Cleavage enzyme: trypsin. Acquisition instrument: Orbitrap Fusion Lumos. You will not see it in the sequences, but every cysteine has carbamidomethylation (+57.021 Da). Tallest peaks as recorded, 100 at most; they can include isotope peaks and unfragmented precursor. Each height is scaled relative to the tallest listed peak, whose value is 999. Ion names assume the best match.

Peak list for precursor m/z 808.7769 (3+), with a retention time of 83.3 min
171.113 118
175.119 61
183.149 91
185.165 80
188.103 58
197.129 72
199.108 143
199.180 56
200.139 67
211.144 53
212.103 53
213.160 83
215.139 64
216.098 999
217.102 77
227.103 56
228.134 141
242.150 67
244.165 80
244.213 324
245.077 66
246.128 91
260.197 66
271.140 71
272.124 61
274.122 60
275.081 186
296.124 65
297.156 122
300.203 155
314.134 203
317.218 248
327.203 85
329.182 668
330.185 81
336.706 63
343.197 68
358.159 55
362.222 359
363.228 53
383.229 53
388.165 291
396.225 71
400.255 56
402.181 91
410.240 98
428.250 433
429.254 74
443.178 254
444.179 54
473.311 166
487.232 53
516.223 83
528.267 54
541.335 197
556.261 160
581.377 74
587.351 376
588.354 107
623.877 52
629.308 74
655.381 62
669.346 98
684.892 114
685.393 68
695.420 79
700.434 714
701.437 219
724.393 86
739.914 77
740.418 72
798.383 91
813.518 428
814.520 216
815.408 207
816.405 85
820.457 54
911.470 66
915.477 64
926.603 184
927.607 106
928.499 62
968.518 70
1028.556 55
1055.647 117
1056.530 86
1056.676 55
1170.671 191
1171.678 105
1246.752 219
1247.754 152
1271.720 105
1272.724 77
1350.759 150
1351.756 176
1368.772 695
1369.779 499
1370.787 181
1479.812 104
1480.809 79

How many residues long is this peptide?
22 residues in total.

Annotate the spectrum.
y(2) +IK 260.197, y(3) +G 317.218, y(5) +GV 473.311, y(6) +N 587.351, y(7) +L 700.434, y(8) +I 813.518, y(9) +L 926.603, y(10) +E 1055.647, y(11) +D 1170.671, y(12) +T 1271.720, y(13) +P 1368.772, y(13)^2 684.892, b(2) +TN 216.098, b(3) +I 329.182, b(4) +V 428.250, b(5) +I 541.335, b(6) +N 655.381, b(7) +C 815.408, b(8) +I 928.499, y(13)-H2O 1350.759, y(13)-NH3 1351.756, y(14)-NH3 1479.812, y(14)-H2O^2 739.914, b(4)-H2O 410.240, b(7)-NH3 798.383, b(8)-NH3 911.470, a(2) 188.103, a(4) 400.255, int. GI 171.113, int. IV-CO 185.165, int. PT 199.108, int. NI-CO 200.139, int. IV 213.160, int. NI 228.134, int. IQ 242.150, int. DE 245.077, int. CI-CO 246.128, int. NGV 271.140, int. CI 274.122, int. NC 275.081, int. PTD-H2O 296.124, int. PTD 314.134, int. NIV 327.203, int. DEL 358.159, int. INC 388.165, int. CIQ 402.181, int. PTDE 443.178, int. VINC 487.232, int. NCIQ 516.223, int. PTDEL 556.261, int. PTDELI 669.346, b(2)+i 217.102, b(3)+i 330.185, b(4)+i 429.254, int. PTDE+i 444.179, y(6)+i 588.354, y(13)^2+i 685.393, y(7)+i 701.437, y(14)-H2O^2+i 740.418, y(8)+i 814.520, b(7)+i 816.405, y(9)+i 927.607, y(11)+i 1171.678, y(12)+i 1272.724, y(13)+i 1369.779, y(13)+2i 1370.787, y(14)-NH3+i 1480.809

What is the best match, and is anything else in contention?
TNIVINCIQPTDELILNGVGIK
P(correct): 99%

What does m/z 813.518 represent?
The m/z 813.518 peak is y(8), meaning the last 8 residues (ILNGVGIK), charge 1+.